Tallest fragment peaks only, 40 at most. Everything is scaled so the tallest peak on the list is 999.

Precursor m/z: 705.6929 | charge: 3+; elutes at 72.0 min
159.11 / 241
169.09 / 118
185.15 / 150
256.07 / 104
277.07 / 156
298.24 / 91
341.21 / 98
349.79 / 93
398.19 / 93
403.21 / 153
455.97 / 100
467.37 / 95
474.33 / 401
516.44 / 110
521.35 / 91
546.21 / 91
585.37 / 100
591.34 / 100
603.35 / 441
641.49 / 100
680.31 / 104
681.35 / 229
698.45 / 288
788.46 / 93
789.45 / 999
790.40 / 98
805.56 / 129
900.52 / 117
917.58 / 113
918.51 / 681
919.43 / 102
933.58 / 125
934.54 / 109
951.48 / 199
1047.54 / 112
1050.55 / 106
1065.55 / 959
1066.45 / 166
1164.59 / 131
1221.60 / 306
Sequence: QIVWNGPVGVFEWEAFAR(+10), probability 99%
Mods: a heavy SILAC label on R18 | Elemental formula: C95[13C]6H141N21[15N]4O25 | Mass error: -2.1 ppm | Matched intensity: 82% | Cleavages seen: 14 of 17 | From protein: Phosphoglycerate kinase 1 (PGK1, P00558) | Organism: Homo sapiens | Precursor neutral mass: 2114.057 Da
Peaks accounted for:
159.11 / 241 <Imm-W>
169.09 / 118 <n/a>
185.15 / 150 <y1>
256.07 / 104 <y2>
277.07 / 156 <n/a>
298.24 / 91 <n/a>
341.21 / 98 <b3>
349.79 / 93 <b6++>
398.19 / 93 <b7++>
403.21 / 153 <y3>
455.97 / 100 <n/a>
467.37 / 95 <b9-H2O++>
474.33 / 401 <y4>
516.44 / 110 <n/a>
521.35 / 91 <n/a>
546.21 / 91 <n/a>
585.37 / 100 <y5-H2O>
591.34 / 100 <n/a>
603.35 / 441 <y5>
641.49 / 100 <b5>
680.31 / 104 <b6-H2O>
681.35 / 229 <b6-NH3>
698.45 / 288 <b6>
788.46 / 93 <n/a>
789.45 / 999 <y6>
790.40 / 98 <y6 isotope>
805.56 / 129 <n/a>
900.52 / 117 <y7-H2O>
917.58 / 113 <n/a>
918.51 / 681 <y7>
919.43 / 102 <y7 isotope>
933.58 / 125 <n/a>
934.54 / 109 <n/a>
951.48 / 199 <b9>
1047.54 / 112 <y8-H2O>
1050.55 / 106 <b10>
1065.55 / 959 <y8>
1066.45 / 166 <y8 isotope>
1164.59 / 131 <y9>
1221.60 / 306 <y10>

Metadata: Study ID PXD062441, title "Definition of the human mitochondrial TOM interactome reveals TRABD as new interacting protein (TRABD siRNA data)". Sample species: Homo sapiens. The study maps the human mitochondrial TOM complex interactome and identifies TRABD as a new interactor. In this dataset, HEK293 cells were treated with TRABD siRNA or non-targeting siRNA, SILAC labelled, and lysates were mixed to measure the effect of TRABD knockdown on the cellular proteome, in four biological replicates with a label switch. Conditions of this sample: strain: HEK293 Flp-In T-REx; material: whole cell lysate; medium: SILAC DMEM high glucose with 10% dialyzed FBS; time: 72 h after siRNA transfection; silac mix: TRABD siRNA versus non-targeting siRNA. Cleaved with trypsin. Recorded with HCD fragmentation (instrument: Orbitrap Ascend). The fragment scans are low resolution (about ±0.5 m/z).